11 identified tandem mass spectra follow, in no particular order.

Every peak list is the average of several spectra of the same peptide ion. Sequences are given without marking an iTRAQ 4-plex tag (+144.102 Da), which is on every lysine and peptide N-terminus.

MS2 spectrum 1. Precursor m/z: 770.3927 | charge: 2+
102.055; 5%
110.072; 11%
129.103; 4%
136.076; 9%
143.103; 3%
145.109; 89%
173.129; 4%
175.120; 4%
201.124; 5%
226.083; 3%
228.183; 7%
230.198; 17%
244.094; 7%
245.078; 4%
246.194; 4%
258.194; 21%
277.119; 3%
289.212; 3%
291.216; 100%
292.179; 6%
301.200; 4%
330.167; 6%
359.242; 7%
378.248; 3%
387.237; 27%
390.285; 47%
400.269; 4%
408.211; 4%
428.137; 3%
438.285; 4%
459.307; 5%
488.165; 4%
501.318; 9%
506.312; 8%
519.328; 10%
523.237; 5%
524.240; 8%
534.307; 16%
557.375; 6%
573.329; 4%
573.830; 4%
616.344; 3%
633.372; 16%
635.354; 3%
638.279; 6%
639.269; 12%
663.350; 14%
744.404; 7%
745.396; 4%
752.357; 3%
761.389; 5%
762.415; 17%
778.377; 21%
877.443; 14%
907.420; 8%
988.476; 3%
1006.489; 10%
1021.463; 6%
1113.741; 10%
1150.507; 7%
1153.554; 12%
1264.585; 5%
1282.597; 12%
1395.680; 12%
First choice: IEFEDENEVK [firm]
PTMs: only the fixed ones
Labelled peaks: 291.22 -> y1; 390.29 -> y2; 519.33 -> y3; 633.37 -> y4; 762.42 -> y5; 877.44 -> y6; 1006.49 -> y7; 1153.55 -> y8; 1282.60 -> y9; 258.19 -> b1; 387.24 -> b2; 534.31 -> b3; 663.35 -> b4; 778.38 -> b5; 907.42 -> b6; 1021.46 -> b7; 1150.51 -> b8; 501.32 -> y3-H2O; 616.34 -> y4-NH3; 744.40 -> y5-H2O; 988.48 -> y7-H2O; 1264.59 -> y9-H2O; 230.20 -> a1; 359.24 -> a2; 506.31 -> a3; 635.35 -> a4; 761.39 -> precursor-H2O++; 226.08 -> int(EN-H2O); 244.09 -> int(EN); 245.08 -> int(ED); 277.12 -> int(EF); 488.17 -> int(EDEN); 102.06 -> Imm-E; 145.11 -> cleaved tag; 745.40 -> y5-H2O 13C

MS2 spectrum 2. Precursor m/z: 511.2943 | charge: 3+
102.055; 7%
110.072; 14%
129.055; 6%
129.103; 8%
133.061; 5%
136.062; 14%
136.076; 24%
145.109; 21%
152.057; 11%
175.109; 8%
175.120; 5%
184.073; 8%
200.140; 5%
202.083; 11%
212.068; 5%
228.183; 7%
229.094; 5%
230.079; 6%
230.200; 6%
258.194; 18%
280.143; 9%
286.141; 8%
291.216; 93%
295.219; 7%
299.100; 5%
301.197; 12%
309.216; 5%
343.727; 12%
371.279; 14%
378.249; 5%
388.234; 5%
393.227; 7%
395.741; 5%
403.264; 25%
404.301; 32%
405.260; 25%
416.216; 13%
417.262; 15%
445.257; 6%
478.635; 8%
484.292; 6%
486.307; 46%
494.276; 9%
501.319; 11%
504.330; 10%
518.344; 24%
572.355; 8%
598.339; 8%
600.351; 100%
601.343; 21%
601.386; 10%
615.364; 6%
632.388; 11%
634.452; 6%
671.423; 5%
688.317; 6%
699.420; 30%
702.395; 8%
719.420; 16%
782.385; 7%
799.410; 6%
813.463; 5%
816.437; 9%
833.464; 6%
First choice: IIDNVNSNNLK [firm]
PTMs: only the fixed ones
Labelled peaks: 291.22 -> y1; 404.30 -> y2; 518.34 -> y3; 632.39 -> y4; 719.42 -> y5; 833.46 -> y6; 258.19 -> b1; 371.28 -> b2; 486.31 -> b3; 600.35 -> b4; 699.42 -> b5; 813.46 -> b6; 501.32 -> y3-NH3; 615.36 -> y4-NH3; 702.40 -> y5-NH3; 816.44 -> y6-NH3; 230.20 -> a1; 572.36 -> a4; 671.42 -> a5; 184.07 -> int(NS-H2O); 202.08 -> int(NS); 229.09 -> int(NN); 230.08 -> int(DN); 145.11 -> cleaved tag

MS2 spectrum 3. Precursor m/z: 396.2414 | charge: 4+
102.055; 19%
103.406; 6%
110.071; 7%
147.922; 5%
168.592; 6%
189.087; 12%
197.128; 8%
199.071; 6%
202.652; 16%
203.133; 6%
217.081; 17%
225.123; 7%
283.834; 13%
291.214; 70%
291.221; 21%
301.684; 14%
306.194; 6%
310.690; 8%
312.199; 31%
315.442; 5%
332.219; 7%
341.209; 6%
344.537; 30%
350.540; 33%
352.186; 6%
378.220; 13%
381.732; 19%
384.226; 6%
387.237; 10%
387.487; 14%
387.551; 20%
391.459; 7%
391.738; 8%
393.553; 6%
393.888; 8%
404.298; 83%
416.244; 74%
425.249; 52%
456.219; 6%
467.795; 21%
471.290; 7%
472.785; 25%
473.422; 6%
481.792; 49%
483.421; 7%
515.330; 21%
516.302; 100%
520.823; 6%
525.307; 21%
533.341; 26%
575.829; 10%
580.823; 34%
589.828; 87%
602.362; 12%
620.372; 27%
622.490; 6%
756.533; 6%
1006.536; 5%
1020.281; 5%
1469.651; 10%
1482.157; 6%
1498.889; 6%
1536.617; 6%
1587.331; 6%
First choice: KHHASISELK [firm]
PTMs: only the fixed ones
Labelled peaks: 291.21 -> y1; 404.30 -> y2; 202.65 -> y2++; 533.34 -> y3; 620.37 -> y4; 310.69 -> y4++; 381.73 -> b4++; 425.25 -> b5++; 283.83 -> b5+++; 481.79 -> b6++; 525.31 -> b7++; 350.54 -> b7+++; 589.83 -> b8++; 393.55 -> b8+++; 515.33 -> y3-H2O; 602.36 -> y4-H2O; 301.68 -> y4-H2O++; 416.24 -> b5-H2O++; 472.79 -> b6-H2O++; 580.82 -> b8-H2O++; 391.74 -> precursor-H2O++++; 189.09 -> int(SE-CO); 199.07 -> int(SE-H2O); 217.08 -> int(SE); 102.06 -> Imm-E; 110.07 -> Imm-H

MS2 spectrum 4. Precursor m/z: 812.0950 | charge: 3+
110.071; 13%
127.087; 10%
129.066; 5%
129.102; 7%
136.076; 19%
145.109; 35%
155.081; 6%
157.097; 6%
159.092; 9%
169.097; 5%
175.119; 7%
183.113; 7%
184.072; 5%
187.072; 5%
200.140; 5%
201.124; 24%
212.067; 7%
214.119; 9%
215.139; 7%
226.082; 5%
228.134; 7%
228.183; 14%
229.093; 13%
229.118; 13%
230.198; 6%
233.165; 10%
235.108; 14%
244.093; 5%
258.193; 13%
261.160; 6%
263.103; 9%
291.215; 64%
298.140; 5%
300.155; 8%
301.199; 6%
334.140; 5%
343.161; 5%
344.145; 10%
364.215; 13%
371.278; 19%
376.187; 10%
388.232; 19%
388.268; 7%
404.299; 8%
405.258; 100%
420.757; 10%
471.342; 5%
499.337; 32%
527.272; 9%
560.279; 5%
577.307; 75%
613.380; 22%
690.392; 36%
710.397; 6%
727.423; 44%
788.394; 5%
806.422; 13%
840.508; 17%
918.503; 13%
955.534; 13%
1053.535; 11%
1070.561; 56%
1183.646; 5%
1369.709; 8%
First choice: ILQNNLDDIADFLDIGDNK [firm]
PTMs: only the fixed ones
Labelled peaks: 291.22 -> y1; 405.26 -> y2; 577.31 -> y4; 690.39 -> y5; 918.50 -> y7; 258.19 -> b1; 371.28 -> b2; 499.34 -> b3; 613.38 -> b4; 727.42 -> b5; 840.51 -> b6; 955.53 -> b7; 1070.56 -> b8; 1183.65 -> b9; 1369.71 -> b11; 388.23 -> y2-NH3; 560.28 -> y4-NH3; 788.39 -> y6-NH3; 710.40 -> b5-NH3; 1053.54 -> b8-NH3; 230.20 -> a1; 471.34 -> a3; 806.42 -> precursor-NH3+++; 187.07 -> int(AD); 200.14 -> int(NL-CO); 201.12 -> int(LD-CO); 228.13 -> int(NL); 229.09 -> int(NN); 229.12 -> int(LD); 233.17 -> int(FL-CO); 235.11 -> int(DF-CO); 261.16 -> int(FL); 263.10 -> int(DF); 300.16 -> int(DIA); 334.14 -> int(ADF); 343.16 -> int(NLD); 344.15 -> int(LDD); 376.19 -> int(DFL); 145.11 -> cleaved tag

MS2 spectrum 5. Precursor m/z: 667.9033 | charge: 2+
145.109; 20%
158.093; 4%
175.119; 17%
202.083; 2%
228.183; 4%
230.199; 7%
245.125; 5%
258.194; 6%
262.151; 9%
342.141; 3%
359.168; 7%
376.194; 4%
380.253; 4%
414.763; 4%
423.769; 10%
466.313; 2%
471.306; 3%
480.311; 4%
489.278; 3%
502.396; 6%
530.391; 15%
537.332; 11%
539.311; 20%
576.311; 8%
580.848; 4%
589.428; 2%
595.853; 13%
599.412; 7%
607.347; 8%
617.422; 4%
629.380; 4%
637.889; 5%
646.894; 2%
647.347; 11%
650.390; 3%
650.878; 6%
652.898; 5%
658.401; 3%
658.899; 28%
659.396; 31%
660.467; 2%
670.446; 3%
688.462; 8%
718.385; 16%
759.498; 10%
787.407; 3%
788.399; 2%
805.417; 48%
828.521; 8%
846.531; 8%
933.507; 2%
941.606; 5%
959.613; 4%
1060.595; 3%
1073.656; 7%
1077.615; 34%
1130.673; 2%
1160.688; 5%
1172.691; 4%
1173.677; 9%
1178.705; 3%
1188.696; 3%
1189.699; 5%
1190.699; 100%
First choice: LKSAASLNSR [firm]
PTMs: only the fixed ones
Labelled peaks: 175.12 -> y1; 262.15 -> y2; 376.19 -> y3; 489.28 -> y4; 576.31 -> y5; 647.35 -> y6; 718.39 -> y7; 805.42 -> y8; 1077.62 -> y9; 539.31 -> y9++; 258.19 -> b1; 530.39 -> b2; 617.42 -> b3; 688.46 -> b4; 759.50 -> b5; 380.25 -> b5++; 846.53 -> b6; 423.77 -> b6++; 959.61 -> b7; 480.31 -> b7++; 1073.66 -> b8; 537.33 -> b8++; 1160.69 -> b9; 580.85 -> b9++; 158.09 -> y1-NH3; 245.13 -> y2-NH3; 359.17 -> y3-NH3; 787.41 -> y8-H2O; 1060.60 -> y9-NH3; 599.41 -> b3-H2O; 670.45 -> b4-H2O; 828.52 -> b6-H2O; 414.76 -> b6-H2O++; 941.61 -> b7-H2O; 471.31 -> b7-H2O++; 230.20 -> a1; 502.40 -> a2; 589.43 -> a3; 660.47 -> a4; 658.90 -> precursor-H2O++; 659.40 -> precursor-NH3++; 202.08 -> int(NS); 145.11 -> cleaved tag; 788.40 -> y8-H2O 13C

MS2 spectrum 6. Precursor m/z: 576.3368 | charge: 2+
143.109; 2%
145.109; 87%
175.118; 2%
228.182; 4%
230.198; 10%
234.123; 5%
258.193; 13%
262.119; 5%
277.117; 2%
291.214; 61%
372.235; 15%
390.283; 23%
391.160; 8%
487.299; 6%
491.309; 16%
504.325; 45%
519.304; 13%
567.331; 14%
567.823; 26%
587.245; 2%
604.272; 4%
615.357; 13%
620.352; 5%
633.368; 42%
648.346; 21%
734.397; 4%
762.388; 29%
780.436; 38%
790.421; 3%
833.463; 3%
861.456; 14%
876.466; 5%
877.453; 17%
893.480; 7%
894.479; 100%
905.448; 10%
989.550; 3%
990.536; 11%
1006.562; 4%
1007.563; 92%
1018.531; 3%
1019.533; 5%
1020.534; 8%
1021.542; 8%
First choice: INFENVK [firm]
PTMs: only the fixed ones
Labelled peaks: 291.21 -> y1; 390.28 -> y2; 504.33 -> y3; 633.37 -> y4; 780.44 -> y5; 894.48 -> y6; 258.19 -> b1; 372.24 -> b2; 519.30 -> b3; 648.35 -> b4; 762.39 -> b5; 861.46 -> b6; 487.30 -> y3-NH3; 615.36 -> y4-H2O; 876.47 -> y6-H2O; 877.45 -> y6-NH3; 230.20 -> a1; 491.31 -> a3; 620.35 -> a4; 734.40 -> a5; 833.46 -> a6; 567.33 -> precursor-H2O++; 567.82 -> precursor-NH3++; 234.12 -> int(NF-CO); 262.12 -> int(NF); 277.12 -> int(FE); 391.16 -> int(NFE); 145.11 -> cleaved tag

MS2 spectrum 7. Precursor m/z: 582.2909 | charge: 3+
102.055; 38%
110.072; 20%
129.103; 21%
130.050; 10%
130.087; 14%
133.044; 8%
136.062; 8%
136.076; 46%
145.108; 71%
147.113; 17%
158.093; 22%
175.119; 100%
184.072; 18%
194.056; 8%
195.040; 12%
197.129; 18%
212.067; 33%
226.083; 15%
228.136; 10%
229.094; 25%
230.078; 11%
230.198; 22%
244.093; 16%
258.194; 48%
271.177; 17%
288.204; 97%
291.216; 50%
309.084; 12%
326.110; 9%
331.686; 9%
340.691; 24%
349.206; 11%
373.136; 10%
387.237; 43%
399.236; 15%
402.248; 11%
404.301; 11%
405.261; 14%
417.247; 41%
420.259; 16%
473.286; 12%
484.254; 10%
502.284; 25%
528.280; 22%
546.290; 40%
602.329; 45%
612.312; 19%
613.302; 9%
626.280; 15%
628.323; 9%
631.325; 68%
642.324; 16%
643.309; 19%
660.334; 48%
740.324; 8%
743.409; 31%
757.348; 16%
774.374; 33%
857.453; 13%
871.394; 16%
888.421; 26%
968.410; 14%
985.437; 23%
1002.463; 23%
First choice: IENELNNNNEELR [firm]
PTMs: only the fixed ones
Labelled peaks: 175.12 -> y1; 288.20 -> y2; 417.25 -> y3; 546.29 -> y4; 660.33 -> y5; 774.37 -> y6; 888.42 -> y7; 1002.46 -> y8; 258.19 -> b1; 387.24 -> b2; 743.41 -> b5; 857.45 -> b6; 158.09 -> y1-NH3; 271.18 -> y2-NH3; 399.24 -> y3-H2O; 528.28 -> y4-H2O; 642.32 -> y5-H2O; 643.31 -> y5-NH3; 757.35 -> y6-NH3; 871.39 -> y7-NH3; 985.44 -> y8-NH3; 484.25 -> b3-NH3; 612.31 -> b4-H2O; 613.30 -> b4-NH3; 230.20 -> a1; 473.29 -> a3; 226.08 -> int(EN-H2O); 228.14 -> int(LN); 229.09 -> int(NN); 244.09 -> int(EN); 373.14 -> int(ENE); 102.06 -> Imm-E; 145.11 -> cleaved tag

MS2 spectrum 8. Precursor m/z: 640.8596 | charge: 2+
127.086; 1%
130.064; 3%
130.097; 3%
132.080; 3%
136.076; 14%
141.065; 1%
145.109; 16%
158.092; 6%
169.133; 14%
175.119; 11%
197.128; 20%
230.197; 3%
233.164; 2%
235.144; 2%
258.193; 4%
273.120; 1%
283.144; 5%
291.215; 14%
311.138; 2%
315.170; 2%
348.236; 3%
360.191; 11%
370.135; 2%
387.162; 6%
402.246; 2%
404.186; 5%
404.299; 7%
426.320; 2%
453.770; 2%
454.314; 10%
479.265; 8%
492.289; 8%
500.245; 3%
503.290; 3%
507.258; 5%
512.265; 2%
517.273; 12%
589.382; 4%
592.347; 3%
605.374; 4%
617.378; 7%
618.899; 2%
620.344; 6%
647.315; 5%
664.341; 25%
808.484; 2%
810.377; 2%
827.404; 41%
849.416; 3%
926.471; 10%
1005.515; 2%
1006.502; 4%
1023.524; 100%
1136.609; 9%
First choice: LPVYFINDR [firm]
PTMs: only the fixed ones
Labelled peaks: 175.12 -> y1; 404.19 -> y3; 517.27 -> y4; 664.34 -> y5; 827.40 -> y6; 926.47 -> y7; 1023.52 -> y8; 512.27 -> y8++; 258.19 -> b1; 454.31 -> b3; 617.38 -> b4; 158.09 -> y1-NH3; 273.12 -> y2-NH3; 387.16 -> y3-NH3; 500.25 -> y4-NH3; 647.32 -> y5-NH3; 810.38 -> y6-NH3; 1005.52 -> y8-H2O; 1006.50 -> y8-NH3; 230.20 -> a1; 426.32 -> a3; 589.38 -> a4; 169.13 -> int(PV-CO); 197.13 -> int(PV); 283.14 -> int(YF-CO); 311.14 -> int(YF); 360.19 -> int(PVY); 507.26 -> int(PVYF); 620.34 -> int(PVYFI); 136.08 -> Imm-Y; 145.11 -> cleaved tag

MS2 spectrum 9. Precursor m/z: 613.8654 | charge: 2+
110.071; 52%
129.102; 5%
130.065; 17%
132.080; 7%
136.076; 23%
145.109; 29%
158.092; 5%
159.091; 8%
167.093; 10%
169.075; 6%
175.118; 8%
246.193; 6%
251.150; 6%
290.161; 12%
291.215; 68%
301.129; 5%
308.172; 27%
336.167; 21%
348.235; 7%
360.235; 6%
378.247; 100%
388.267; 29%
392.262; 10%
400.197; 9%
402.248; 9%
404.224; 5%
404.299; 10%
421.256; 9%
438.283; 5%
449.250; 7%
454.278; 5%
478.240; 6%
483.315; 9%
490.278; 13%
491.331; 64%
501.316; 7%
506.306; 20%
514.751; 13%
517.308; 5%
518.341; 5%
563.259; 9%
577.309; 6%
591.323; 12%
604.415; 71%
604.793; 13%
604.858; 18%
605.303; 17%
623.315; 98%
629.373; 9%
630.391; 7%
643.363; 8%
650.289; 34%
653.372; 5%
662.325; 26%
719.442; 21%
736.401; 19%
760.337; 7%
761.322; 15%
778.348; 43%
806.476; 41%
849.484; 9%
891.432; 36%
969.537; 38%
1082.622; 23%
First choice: LYSDILSK [firm]
PTMs: only the fixed ones
Labelled peaks: 291.22 -> y1; 378.25 -> y2; 491.33 -> y3; 604.42 -> y4; 719.44 -> y5; 806.48 -> y6; 969.54 -> y7; 421.26 -> b2; 623.32 -> b4; 736.40 -> b5; 849.48 -> b6; 360.24 -> y2-H2O; 490.28 -> b3-H2O; 605.30 -> b4-H2O; 604.86 -> precursor-H2O++; 136.08 -> Imm-Y; 145.11 -> cleaved tag

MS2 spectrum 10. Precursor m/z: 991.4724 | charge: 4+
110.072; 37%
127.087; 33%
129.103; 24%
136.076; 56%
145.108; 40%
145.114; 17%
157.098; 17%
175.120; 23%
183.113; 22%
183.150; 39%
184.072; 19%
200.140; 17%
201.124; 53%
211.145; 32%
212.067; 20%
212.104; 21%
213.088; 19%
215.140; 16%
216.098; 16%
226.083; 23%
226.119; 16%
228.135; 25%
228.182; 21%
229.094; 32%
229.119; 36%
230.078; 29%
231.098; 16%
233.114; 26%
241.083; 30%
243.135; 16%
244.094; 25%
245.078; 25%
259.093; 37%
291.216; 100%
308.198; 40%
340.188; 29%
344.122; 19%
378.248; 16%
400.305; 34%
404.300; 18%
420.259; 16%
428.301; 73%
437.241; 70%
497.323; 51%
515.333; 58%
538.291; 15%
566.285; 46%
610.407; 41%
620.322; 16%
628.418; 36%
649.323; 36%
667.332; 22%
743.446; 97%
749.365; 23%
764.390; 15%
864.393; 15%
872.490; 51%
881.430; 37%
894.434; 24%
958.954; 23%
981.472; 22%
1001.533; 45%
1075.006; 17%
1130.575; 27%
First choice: LGLSIDEEENNDIDLPPLEETVDATDSKMEEVD [good]
PTMs: only the fixed ones
Labelled peaks: 233.11 -> y2; 894.43 -> y6; 981.47 -> y7; 1075.01 -> y18++; 428.30 -> b3; 515.33 -> b4; 628.42 -> b5; 743.45 -> b6; 872.49 -> b7; 1001.53 -> b8; 1130.58 -> b9; 497.32 -> b4-H2O; 610.41 -> b5-H2O; 400.31 -> a3; 308.20 -> int(LPP); 340.19 -> int(PLE); 344.12 -> int(NND); 437.24 -> int(PPLE); 566.29 -> int(PPLEE); 620.32 -> int(SKME); 667.33 -> int(PPLEET); 145.11 -> cleaved tag

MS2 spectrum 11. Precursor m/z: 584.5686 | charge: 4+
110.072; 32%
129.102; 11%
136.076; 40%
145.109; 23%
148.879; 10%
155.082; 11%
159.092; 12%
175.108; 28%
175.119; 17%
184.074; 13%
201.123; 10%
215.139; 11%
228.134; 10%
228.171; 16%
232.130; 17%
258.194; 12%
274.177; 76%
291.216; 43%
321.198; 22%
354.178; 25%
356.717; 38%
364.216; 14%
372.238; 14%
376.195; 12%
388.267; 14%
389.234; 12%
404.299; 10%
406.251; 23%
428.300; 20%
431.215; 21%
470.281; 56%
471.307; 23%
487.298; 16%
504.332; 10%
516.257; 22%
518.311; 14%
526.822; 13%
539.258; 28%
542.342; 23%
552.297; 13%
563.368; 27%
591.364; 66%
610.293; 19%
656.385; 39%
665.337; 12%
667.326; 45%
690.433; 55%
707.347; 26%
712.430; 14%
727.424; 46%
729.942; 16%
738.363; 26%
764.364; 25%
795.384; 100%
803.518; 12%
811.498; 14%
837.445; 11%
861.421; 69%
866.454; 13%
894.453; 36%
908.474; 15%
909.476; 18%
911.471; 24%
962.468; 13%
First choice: IIGYVISNQQITPGPAYSNR [firm]
PTMs: only the fixed ones
Labelled peaks: 175.12 -> y1; 376.20 -> y3; 539.26 -> y4; 610.29 -> y5; 707.35 -> y6; 354.18 -> y6++; 764.36 -> y7; 861.42 -> y8; 431.22 -> y8++; 962.47 -> y9; 258.19 -> b1; 428.30 -> b3; 591.36 -> b4; 690.43 -> b5; 803.52 -> b6; 563.37 -> a4; 136.08 -> Imm-Y; 145.11 -> cleaved tag

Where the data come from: Species: Plasmodium falciparum. The fragments were produced by HCD.